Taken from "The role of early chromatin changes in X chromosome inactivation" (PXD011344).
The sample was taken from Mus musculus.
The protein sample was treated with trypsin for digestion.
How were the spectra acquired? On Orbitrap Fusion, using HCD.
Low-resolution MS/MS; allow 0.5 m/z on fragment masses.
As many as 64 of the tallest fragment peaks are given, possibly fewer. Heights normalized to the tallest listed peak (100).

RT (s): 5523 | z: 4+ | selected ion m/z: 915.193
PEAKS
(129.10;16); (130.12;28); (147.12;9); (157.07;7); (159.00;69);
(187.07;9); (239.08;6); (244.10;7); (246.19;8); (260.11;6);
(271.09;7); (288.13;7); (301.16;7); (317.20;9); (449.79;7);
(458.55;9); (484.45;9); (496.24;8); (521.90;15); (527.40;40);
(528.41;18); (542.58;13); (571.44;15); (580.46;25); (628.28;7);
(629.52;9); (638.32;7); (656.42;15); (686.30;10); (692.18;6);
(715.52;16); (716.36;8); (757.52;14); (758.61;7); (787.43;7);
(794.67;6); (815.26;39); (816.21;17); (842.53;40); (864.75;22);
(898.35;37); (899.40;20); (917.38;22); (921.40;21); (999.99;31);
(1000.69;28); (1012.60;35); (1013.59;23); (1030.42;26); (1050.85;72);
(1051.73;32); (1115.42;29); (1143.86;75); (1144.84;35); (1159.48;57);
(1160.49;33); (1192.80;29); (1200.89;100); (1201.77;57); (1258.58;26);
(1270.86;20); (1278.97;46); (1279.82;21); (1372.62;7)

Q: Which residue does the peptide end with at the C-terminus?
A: K (lysine).

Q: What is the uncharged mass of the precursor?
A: Result 3656.743 Da; calc: (m/z − 1.00728) × 4.

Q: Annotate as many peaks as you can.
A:
y22++	1200.89
y21++	1143.86
y19++	1050.85
imm(W)	159.00
b10	1159.48
y24++	1278.97
y5	527.40
y7	842.53
b7	815.26
b8-H2O	898.35
y9	1012.60
b10 M+1	1160.49
y18++	999.99
y20++	1115.42
y1-NH3	130.12
b11	1258.58
b10++	580.46
y9 M+1	1013.59
y15++	864.75
y16++	921.40
y5 M+1	528.41
b7 M+1	816.21
b13++	715.52
y1-H2O	129.10
y6	656.42
y13++	757.52
b6	686.30
y3	317.20
y1	147.12
y2	246.19
b4	496.24
b12	1372.62
y6-H2O	638.32
a7	787.43
y12++	692.18
b2	239.08

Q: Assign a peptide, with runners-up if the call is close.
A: HTQESCETWGVNGETGTLVDMKELGIWEPLAVK
Confidence: high

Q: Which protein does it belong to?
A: T-complex protein 1 subunit gamma (Cct3, P80318), residues 470 to 502.

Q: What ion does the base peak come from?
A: m/z 1200.89 corresponds to y22++, i.e. the last 22 residues (NGETGTLVDMKELGIWEPLAVK), charge 2+.

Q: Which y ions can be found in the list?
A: y1, y2, y3, y5, y6, y7, y9, y12, y13, y15, y16, y18, y19, y20, y21, y22 and y24.

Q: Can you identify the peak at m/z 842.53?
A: m/z 842.53 is identified as y7, representing the last 7 residues (WEPLAVK), charge 1+.